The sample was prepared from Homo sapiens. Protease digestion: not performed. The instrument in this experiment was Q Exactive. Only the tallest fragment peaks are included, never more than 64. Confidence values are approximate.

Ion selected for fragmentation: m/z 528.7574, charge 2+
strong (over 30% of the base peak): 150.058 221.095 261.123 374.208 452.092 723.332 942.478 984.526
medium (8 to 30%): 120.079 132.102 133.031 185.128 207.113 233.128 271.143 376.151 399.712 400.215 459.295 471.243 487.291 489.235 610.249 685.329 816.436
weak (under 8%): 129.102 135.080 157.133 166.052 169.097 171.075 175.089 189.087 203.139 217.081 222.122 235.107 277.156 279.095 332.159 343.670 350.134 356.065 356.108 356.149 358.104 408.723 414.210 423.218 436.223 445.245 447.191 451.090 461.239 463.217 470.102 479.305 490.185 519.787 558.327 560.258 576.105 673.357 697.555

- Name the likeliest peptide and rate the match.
  AYDPYLIAM
Estimated confidence: 0.99

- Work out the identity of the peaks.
  150.06: y1
221.10: y2
235.11: b2
350.13: b3
447.19: b4
610.25: b5
723.33: b6
207.11: a2
374.21: internal PYL
376.15: internal YDP
487.29: internal PYLI
489.24: internal DPYL
558.33: internal PYLIA